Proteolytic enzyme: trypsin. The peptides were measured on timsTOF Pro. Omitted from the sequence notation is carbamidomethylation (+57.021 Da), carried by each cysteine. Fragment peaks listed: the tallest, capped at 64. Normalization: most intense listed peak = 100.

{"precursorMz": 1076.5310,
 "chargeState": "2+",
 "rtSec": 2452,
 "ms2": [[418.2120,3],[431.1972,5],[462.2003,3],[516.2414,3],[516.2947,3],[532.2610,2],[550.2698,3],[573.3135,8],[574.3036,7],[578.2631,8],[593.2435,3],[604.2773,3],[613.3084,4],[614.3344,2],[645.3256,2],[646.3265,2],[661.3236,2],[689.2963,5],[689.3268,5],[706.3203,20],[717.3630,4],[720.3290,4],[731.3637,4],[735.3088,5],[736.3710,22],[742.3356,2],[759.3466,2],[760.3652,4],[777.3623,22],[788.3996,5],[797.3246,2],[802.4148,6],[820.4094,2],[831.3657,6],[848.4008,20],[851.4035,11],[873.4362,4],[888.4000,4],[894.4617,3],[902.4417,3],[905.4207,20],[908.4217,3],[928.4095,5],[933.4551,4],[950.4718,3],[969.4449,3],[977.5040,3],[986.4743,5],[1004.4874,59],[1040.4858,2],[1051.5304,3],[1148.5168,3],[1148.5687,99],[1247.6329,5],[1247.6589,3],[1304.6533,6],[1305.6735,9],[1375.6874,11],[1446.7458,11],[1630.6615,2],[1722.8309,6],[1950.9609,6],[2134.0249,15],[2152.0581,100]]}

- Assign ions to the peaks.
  {"418.2120": "internal FQAA", "431.1972": "b4", "462.2003": "internal DFQA", "516.2947": "y4", "550.2698": "a5", "573.3135": "y5", "578.2631": "b5", "689.2963": "b6-NH3", "706.3203": "b6", "736.3710": "y6", "759.3466": "b7-H2O", "777.3623": "b7", "820.4094": "a8", "831.3657": "b8-NH3", "848.4008": "b8", "851.4035": "y7", "888.4000": "b9-NH3", "905.4207": "b9", "933.4551": "y8-NH3", "950.4718": "y8", "986.4743": "b10-H2O", "1004.4874": "b10", "1051.5304": "y9", "1148.5687": "y10", "1247.6329": "y11", "1304.6533": "y12", "1375.6874": "y13", "1446.7458": "y14", "2152.0581": "precursor"}

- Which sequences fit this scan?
  AMLDFQAAGVPTVDYGNNIR
Probability: 99%

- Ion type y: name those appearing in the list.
  y4, y5, y6, y7, y8, y9, y10, y11, y12, y13 and y14.

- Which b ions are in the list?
  b4, b5, b6, b7, b8, b9 and b10.

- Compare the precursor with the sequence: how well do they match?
  The error is +2.6 ppm, given a calculated m/z of 1076.5282.